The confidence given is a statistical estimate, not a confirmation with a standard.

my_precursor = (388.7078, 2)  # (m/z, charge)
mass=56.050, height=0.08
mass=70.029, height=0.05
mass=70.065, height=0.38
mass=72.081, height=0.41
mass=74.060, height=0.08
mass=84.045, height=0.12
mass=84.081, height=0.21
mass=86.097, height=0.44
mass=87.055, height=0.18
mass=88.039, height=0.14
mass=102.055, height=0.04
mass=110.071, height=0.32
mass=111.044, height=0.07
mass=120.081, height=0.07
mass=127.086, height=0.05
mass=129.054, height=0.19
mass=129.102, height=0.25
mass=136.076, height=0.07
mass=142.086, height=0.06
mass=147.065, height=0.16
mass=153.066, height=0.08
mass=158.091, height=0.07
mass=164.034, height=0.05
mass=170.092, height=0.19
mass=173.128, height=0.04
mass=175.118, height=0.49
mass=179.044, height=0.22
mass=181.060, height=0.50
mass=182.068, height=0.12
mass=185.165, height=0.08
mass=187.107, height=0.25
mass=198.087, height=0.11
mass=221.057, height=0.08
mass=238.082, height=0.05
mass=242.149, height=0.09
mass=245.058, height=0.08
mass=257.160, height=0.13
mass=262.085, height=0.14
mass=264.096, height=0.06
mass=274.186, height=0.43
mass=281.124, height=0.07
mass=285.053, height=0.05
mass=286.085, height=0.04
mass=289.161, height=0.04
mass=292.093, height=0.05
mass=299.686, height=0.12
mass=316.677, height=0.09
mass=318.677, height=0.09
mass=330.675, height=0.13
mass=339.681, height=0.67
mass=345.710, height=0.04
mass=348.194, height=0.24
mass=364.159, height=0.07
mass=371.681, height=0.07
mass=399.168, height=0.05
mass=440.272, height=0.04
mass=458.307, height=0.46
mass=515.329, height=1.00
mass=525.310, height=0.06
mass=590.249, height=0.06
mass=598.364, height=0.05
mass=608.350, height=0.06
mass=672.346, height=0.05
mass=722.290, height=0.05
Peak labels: 72.081 immonium V, 86.097 immonium L/I, 87.055 a1, 158.091 y1-NH3, 175.118 y1, 198.087 b2-CH4SO, 242.149 GAI internal, 245.058 b2-NH3, 257.160 y2-NH3, 262.085 b2, 274.186 y2, 458.307 y4, 515.329 y5, 598.364 y6-CH4SO
Best hit: NM[+15.9949]GAIVR, 90%
Mods: oxidation on M2 | Chemical formula: C31H57N11O10S | Mass error: -0.0 ppm | Explained intensity: 40% | Organism: Mytilus edulis | Neutral mass: 775.401 Da | Residues whose order the peaks leave open: N1-M2, A4-I5

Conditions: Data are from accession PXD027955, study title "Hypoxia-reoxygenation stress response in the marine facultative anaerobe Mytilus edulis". The sample material stems from Mytilus edulis. The sample: material: digestive gland mitochondria; extract: phosphoprotein enrichment; treatment: hypoxia-reoxygenation (10 min anoxia, 15 min reoxygenation). Proteins were subjected to digestion with trypsin. Instrument = Q Exactive.